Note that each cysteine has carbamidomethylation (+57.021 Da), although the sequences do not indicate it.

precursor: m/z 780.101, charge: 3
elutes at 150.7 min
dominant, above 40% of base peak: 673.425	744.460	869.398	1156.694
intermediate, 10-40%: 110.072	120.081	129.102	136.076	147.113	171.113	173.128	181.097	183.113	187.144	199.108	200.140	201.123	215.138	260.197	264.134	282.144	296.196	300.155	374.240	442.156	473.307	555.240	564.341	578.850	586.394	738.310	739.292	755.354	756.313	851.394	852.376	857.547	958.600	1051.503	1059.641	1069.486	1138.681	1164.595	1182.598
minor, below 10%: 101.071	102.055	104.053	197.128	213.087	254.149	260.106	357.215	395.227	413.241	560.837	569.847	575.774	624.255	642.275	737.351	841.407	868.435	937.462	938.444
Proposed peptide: LSIPDNDLSNLPTTIASLVNLK
Assignment confidence: 99%
Modified residues: none
Molecular formula: C103H176N26O35
Monoisotopic mass: 2337.2791 Da
Matched intensity: 75%
Bond coverage: 14 of 21
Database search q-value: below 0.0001
Stretches of unproven order: L1-S2, I3-D7, S9-L11
Explained peaks: {"147.113": "y1", "260.197": "y2", "374.240": "y3", "473.307": "y4", "586.394": "y5", "673.425": "y6", "744.460": "y7", "857.547": "y8", "958.600": "y9", "1059.641": "y10", "1156.694": "y11", "578.850": "y11^2", "201.123": "b2", "755.354": "b7", "868.435": "b8", "1182.598": "b11", "129.102": "y1-H2O", "357.215": "y3-NH3", "1138.681": "y11-H2O", "569.847": "y11-H2O^2", "183.113": "b2-H2O", "296.196": "b3-H2O", "737.351": "b7-H2O", "937.462": "b9-H2O", "938.444": "b9-NH3", "1051.503": "b10-H2O", "1164.595": "b11-H2O", "173.128": "a2", "171.113": "int PT-CO", "181.097": "int PT-H2O", "187.144": "int TI-CO", "197.128": "int TI-H2O", "199.108": "int PT", "213.087": "int PD", "215.138": "int TI", "282.144": "int PTT-H2O", "300.155": "int PTT", "413.241": "int LPTT", "442.156": "int PDND", "555.240": "int PDNDL", "642.275": "int PDNDLS"}

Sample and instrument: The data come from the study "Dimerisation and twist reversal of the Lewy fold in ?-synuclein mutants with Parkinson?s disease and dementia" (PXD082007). Taxonomy: Homo sapiens. Experimental condition: material: brain; extract: sarkosyl-insoluble fraction; clinical group: Parkinson's disease; method: label-free LC-MS/MS, Q Exactive Plus. Cleavage enzyme: trypsin. How were the ions fragmented? By HCD.